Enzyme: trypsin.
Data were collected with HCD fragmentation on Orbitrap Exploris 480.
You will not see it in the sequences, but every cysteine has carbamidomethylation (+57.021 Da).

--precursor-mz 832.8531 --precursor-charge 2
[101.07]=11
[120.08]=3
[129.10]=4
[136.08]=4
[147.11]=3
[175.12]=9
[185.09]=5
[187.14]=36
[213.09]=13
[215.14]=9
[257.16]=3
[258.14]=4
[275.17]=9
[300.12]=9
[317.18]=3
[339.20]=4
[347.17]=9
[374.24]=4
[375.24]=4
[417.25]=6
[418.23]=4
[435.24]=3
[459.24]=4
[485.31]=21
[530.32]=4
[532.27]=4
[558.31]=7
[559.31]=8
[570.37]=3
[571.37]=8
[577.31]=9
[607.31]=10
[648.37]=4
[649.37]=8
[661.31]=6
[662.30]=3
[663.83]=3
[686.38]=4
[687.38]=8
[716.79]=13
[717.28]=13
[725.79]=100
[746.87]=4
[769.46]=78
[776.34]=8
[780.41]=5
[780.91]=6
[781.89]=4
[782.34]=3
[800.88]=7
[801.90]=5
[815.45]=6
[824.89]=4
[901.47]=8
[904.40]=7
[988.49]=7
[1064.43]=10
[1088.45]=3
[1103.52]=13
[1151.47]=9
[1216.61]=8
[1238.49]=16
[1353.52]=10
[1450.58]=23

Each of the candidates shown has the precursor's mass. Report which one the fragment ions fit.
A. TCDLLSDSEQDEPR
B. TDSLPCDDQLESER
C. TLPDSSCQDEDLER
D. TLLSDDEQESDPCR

The answer is C. b and y ions matched in the spectrum: 2 for A, 3 for B, 14 for C and 5 for D.

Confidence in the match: 90%
Annotated peaks:
101.07 → Q immonium
175.12 → y1
185.09 → internal PD-CO
187.14 → a2
213.09 → internal PD
215.14 → b2
300.12 → internal PDS
417.25 → y3
532.27 → y4
661.31 → y5
716.79 → y12-H2O^2+
717.28 → y12-NH3^2+
725.79 → y12^2+
776.34 → y6
782.34 → y13^2+
904.40 → y7
1064.43 → y8
1151.47 → y9
1238.49 → y10
1353.52 → y11
1450.58 → y12